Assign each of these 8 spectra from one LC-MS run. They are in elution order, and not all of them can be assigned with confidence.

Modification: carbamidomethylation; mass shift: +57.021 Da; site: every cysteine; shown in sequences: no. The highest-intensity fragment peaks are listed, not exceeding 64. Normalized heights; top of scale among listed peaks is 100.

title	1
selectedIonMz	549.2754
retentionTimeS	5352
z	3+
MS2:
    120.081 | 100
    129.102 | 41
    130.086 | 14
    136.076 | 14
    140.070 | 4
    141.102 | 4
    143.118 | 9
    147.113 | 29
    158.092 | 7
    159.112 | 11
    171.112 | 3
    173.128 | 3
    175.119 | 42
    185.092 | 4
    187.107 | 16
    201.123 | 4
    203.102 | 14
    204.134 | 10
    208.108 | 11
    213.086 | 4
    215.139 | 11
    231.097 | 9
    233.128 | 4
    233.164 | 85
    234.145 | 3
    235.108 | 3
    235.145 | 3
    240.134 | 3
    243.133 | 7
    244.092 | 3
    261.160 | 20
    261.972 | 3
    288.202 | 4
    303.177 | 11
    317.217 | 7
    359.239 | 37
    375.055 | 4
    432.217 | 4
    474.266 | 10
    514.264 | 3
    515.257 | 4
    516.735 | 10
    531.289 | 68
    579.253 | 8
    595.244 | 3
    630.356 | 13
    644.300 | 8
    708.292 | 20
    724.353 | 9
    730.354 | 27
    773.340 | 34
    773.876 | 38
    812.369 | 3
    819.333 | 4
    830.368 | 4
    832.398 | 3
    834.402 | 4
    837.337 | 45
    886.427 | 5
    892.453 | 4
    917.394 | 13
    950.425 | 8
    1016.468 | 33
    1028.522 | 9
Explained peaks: no assignments
Leading candidate: no reliable match

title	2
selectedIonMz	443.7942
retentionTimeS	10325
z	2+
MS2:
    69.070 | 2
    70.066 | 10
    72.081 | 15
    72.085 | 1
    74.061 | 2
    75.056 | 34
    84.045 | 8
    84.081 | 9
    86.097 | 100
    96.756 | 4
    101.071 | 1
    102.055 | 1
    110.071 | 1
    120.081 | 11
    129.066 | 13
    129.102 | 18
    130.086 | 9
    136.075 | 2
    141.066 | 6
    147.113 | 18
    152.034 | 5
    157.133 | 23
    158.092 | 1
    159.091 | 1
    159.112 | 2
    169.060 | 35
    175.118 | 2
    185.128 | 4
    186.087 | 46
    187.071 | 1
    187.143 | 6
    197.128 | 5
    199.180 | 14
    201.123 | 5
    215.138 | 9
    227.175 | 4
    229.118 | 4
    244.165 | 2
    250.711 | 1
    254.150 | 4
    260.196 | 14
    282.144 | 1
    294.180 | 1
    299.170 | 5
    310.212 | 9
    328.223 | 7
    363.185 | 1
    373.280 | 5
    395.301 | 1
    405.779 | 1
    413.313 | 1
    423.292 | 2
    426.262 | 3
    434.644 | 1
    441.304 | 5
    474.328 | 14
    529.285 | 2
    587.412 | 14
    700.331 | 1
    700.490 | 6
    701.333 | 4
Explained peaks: y1+ (147.113) | y2+ (260.196) | y3+ (373.280) | y4+ (474.328) | y5+ (587.412) | y6+ (700.490) | b2+ (186.087) | b3+ (299.170) | y1-H2O+ (129.102) | y1-NH3+ (130.086) | y7-H2O++ (405.779) | b2-NH3+ (169.060) | b3-NH3+ (282.144) | a2+ (158.092) | int. IT-CO (187.143) | int. IT-H2O (197.128) | int. II-CO (199.180) | int. IT (215.138) | int. II (227.175) | int. IIT-H2O (310.212) | int. IIT (328.223) | int. IITL (441.304) | immonium T (74.061) | immonium Q-NH3 (84.045) | immonium K-NH3 (84.081) | immonium L/I (86.097) | immonium Q (101.071)
Leading candidate: GQIITLLK with an M+1 precursor (very likely, 90%)
Molecular formula: C41H76N10O11; Theoretical neutral mass: 884.5695 Da

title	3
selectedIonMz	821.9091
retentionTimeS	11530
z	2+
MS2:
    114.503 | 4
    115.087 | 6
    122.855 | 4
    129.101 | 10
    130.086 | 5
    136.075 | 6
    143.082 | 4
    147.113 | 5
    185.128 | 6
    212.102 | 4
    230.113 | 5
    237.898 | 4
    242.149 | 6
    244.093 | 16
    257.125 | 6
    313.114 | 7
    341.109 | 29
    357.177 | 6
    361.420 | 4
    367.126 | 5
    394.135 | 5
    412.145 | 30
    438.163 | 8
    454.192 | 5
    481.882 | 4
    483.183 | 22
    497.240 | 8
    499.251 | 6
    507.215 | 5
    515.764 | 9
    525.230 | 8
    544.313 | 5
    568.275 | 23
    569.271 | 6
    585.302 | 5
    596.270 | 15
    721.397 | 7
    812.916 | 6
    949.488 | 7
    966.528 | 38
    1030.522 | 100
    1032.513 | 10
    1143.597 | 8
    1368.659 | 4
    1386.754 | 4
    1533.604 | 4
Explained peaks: no assignments
Leading candidate: none found

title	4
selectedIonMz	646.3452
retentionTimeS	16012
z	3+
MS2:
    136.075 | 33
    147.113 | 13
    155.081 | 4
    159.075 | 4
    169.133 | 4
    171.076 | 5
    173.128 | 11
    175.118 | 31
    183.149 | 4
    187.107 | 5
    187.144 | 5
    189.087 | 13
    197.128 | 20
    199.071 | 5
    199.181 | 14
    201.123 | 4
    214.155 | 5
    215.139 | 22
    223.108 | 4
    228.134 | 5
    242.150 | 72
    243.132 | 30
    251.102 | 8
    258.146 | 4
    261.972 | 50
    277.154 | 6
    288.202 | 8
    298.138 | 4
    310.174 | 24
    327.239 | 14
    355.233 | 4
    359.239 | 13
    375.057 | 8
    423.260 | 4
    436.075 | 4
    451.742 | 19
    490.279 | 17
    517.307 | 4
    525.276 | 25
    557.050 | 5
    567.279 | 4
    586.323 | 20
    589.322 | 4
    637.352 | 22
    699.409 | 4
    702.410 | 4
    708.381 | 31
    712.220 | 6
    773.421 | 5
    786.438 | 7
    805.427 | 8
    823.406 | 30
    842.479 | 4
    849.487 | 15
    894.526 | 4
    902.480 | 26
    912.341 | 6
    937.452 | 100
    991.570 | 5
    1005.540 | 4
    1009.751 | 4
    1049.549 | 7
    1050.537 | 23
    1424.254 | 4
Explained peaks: no assignments
Leading candidate: unidentified

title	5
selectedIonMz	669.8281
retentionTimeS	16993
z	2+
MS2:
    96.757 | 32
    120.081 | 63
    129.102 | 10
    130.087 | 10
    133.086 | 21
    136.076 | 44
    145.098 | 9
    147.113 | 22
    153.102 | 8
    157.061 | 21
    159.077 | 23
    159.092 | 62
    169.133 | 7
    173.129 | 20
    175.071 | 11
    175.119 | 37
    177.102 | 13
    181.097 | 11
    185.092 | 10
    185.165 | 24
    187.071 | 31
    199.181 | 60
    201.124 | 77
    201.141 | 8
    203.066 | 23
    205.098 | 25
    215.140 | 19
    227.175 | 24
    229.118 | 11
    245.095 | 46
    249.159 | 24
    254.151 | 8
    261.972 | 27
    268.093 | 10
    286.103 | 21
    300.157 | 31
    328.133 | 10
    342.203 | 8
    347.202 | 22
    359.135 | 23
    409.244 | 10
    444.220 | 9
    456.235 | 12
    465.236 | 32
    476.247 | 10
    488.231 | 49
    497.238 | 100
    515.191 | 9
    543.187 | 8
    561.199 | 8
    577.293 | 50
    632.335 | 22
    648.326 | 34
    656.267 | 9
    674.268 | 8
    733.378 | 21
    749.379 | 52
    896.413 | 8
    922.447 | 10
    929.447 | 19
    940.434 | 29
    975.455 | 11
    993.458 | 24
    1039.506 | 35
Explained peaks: y1+ (147.113) | y3+ (409.244) | y7+ (940.434) | y8+ (1039.506) | b2+ (187.071) | b3+ (300.157) | y1-H2O+ (129.102) | y1-NH3+ (130.087) | a2+ (159.077) | immonium Y (136.076) | immonium W (159.092)
Leading candidate: DAIVDWTEYVK (toss-up, 50%); something unlisted (toss-up, 50%)

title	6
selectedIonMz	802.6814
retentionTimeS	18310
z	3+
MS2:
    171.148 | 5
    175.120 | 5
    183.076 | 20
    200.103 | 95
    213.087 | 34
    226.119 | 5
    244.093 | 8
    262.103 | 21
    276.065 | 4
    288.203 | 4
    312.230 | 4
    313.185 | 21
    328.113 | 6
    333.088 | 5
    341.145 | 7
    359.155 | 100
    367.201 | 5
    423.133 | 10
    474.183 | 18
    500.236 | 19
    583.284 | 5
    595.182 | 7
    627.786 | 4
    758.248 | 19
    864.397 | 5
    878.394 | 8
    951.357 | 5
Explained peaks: no assignments
Leading candidate: unassigned

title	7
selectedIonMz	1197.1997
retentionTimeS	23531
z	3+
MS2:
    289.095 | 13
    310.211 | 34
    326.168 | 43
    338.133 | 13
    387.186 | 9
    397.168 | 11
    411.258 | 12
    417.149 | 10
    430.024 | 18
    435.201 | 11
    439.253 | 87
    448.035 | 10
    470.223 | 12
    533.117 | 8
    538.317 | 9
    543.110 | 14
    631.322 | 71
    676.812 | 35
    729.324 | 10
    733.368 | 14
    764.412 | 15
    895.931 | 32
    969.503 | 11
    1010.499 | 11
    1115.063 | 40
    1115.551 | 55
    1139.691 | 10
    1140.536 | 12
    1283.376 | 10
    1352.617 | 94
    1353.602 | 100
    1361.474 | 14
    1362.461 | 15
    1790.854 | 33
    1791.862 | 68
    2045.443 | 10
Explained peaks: no assignments
Leading candidate: no peptide assigned

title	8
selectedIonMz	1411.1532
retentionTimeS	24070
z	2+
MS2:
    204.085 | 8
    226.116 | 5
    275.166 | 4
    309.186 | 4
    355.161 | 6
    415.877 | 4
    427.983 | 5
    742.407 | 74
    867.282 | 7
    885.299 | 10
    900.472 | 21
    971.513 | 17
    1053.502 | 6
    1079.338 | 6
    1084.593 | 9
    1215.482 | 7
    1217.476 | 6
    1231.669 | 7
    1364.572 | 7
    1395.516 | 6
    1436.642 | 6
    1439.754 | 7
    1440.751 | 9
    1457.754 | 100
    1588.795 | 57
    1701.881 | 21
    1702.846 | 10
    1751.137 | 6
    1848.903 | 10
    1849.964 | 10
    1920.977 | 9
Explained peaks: no assignments
Leading candidate: no reliable match

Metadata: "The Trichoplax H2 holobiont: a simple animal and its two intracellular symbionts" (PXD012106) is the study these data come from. organism=Trichoplax sp. H2. Sample details: material: whole animals. Protease for the digest: trypsin. Instrument used: Q Exactive. Fragmentation used: HCD.